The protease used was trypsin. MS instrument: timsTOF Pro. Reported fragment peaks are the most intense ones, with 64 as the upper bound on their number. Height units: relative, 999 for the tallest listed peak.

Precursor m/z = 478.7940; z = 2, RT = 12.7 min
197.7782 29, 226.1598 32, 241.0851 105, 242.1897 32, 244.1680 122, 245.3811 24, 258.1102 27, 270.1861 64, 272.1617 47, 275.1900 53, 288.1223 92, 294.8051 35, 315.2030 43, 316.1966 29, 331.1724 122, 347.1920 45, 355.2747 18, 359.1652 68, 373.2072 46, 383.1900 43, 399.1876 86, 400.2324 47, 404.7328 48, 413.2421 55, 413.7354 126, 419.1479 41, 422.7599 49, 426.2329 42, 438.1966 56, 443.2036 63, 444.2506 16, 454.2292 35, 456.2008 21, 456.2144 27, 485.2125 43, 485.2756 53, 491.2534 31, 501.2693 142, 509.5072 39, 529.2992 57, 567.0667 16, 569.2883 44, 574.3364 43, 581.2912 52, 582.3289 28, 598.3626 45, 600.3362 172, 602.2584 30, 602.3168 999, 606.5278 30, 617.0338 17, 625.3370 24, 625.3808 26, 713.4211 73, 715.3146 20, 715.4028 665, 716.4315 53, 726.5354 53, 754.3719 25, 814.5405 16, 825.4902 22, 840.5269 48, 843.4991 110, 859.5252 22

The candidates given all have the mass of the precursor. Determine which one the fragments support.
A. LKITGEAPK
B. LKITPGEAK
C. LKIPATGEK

A (LKITGEAPK). A count of matched b and y ions gives 10 for A, 7 for B and 5 for C.

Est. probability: 99%
Fragment annotation: 242.1897 is b2; 244.1680 is y2; 258.1102 is internal GEA; 272.1617 is internal ITG; 288.1223 is internal TGE; 315.2030 is y3; 355.2747 is b3; 413.2421 is y8-H2O²⁺; 413.7354 is y8-NH3²⁺; 426.2329 is y4-H2O; 444.2506 is y4; 501.2693 is y5; 602.3168 is y6; 713.4211 is b7; 715.4028 is y7; 825.4902 is y8-H2O; 843.4991 is y8